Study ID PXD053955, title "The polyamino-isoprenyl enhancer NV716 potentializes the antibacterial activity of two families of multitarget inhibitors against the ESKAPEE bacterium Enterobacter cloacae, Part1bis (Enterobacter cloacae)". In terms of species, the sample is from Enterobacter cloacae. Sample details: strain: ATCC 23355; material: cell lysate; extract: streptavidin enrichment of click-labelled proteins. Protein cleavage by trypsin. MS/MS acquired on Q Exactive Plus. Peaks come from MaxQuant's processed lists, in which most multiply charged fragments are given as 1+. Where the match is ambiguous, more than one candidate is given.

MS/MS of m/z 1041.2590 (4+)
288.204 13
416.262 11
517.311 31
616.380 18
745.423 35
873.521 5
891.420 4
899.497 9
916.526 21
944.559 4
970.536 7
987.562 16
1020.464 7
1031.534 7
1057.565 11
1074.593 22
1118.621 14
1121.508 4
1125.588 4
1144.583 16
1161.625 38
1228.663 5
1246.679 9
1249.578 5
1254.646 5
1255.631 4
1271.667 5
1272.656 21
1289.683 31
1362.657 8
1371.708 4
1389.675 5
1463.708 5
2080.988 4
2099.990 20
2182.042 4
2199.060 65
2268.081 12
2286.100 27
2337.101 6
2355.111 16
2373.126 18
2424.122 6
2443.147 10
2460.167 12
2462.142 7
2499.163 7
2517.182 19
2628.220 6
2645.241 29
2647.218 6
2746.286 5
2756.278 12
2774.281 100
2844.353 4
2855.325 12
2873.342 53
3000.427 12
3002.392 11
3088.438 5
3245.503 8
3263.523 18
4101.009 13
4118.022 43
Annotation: 2774.281 [b24], 2199.060 [b18], 2873.342 [b25], 1161.625 [y10], 745.423 [y6], 517.311 [y4], 1289.683 [y11], 2645.241 [b23], 2286.100 [b19], 1074.593 [y9], 916.526 [y7], 1272.656 [y11-17], 2099.990 [b17], 2517.182 [b22], 2373.126 [b20], 616.380 [y5], 2355.111 [b20-18], 987.562 [y8], 288.204 [y2], 2756.278 [b24-18], 2268.081 [b19-18], 2460.167 [b21], 2855.325 [b25-18], 416.262 [y3], 1057.565 [y9-17], 2443.147 [b21-17], 899.497 [y7-17], 1362.657 [b11], 970.536 [y8-17], 1020.464 [b8], 2499.163 [b22-18], 2628.220 [b23-17], 3088.438 [b27], 1463.708 [b12], 1249.578 [b10], 2746.286 [a24], 1271.667 [y11-18], 891.420 [b7], 1121.508 [b9], 2182.042 [b18-17]
Best candidate: KDIENQYETQITQIEHEVSSSGQEVQSSAK[+43.0058]EVTQLR
Estimated probability: 90%
Competing matches: none
Formula: C173H281N51O68; Calculated mass: 4161.0098 Da; Precursor mass error: -0.7 ppm; Bond coverage: 24 of 35; Protein's organism: Homo sapiens